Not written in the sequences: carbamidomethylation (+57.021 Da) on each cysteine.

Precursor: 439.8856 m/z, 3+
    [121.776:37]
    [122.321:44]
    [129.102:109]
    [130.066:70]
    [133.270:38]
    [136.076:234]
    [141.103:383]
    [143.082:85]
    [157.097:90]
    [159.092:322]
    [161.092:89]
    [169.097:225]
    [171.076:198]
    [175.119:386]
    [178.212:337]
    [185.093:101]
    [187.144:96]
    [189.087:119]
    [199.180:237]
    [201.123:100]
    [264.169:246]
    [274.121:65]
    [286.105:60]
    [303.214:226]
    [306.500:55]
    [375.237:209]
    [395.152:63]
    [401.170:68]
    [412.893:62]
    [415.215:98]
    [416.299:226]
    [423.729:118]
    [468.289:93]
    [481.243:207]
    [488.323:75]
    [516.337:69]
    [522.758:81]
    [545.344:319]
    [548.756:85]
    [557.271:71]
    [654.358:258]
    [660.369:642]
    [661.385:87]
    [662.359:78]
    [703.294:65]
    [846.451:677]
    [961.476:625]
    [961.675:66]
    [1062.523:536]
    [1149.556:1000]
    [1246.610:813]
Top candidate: APSTDWDEIKR (99%)
Modifications: none; Elemental formula: C57H88N16O20; Theoretical neutral mass: 1316.6361 Da; Precursor error: -0.8 ppm; Explained intensity: 73%; Bond coverage: 10 of 10; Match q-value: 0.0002; Precursor neutral mass: 1316.635 Da; Order not shown by the fragments: none
Peak labels: y9 (1149.556), y10 (1246.610), y6 (846.451), y5 (660.369), y7 (961.476), y8 (1062.523), y1 (175.119), a2 (141.103), W immonium (159.092), y4 (545.344), y4-H2O++ (264.169), y3 (416.299), y2 (303.214), b2 (169.097), y7++ (481.243), internal ST-H2O (171.076), internal ST (189.087), y6++ (423.729), internal PS (185.093), y6-NH3++ (415.215), internal PS-CO (157.097), internal ST-CO (161.092), y8-H2O++ (522.758), internal PSTD (401.170)

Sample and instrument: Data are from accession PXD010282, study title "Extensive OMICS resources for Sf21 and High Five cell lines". The study's record names Spodoptera frugiperda and Trichoplusia ni. enzyme=trypsin. Fragment m/z values are singly charged equivalents where a charge could be assigned, and as recorded otherwise.